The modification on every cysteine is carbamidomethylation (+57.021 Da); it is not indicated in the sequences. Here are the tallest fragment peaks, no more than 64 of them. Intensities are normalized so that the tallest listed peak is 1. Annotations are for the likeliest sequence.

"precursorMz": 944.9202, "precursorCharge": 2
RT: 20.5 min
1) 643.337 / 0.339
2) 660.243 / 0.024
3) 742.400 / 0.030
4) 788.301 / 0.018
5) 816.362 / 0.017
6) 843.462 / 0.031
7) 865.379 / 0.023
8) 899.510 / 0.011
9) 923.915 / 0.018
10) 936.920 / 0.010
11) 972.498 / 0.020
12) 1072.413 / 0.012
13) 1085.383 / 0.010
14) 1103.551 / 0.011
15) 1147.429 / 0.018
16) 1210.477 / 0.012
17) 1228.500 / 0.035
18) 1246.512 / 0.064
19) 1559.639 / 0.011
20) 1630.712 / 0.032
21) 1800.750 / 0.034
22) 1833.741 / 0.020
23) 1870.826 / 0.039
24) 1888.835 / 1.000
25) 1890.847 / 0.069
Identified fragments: 643.337 is y(5); 742.400 is y(6) +V; 843.462 is y(7) +T; 972.498 is y(8) +E; 660.243 is b(6); 788.301 is b(7) +Q; 1147.429 is b(10) +EET; 1246.512 is b(11) +V; 1228.500 is b(11)-H2O; 1888.835 is precursor
Likeliest peptide: ESEGEQQEETVPEELR
Match confidence: 0.90
Other possibilities: none
Modifications: none
Theoretical neutral mass: 1887.8334 Da
Precursor error: -4.0 ppm
Bonds covered: 6 of 15
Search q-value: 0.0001
Source protein: UBC core domain-containing protein (PDIGIT_LOCUS5377, A0A9W4UAH3)
Taxon: Periconia digitata
Residues whose order the peaks leave open: E1-Q6, P12-R16

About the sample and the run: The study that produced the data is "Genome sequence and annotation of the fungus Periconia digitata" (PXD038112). The sample analysed here came from Periconia digitata. Conditions of this sample: strain: Y3 (CNCM I-4278); material: mycelium. Digestion of the proteins employed trypsin. Instrument | timsTOF Pro.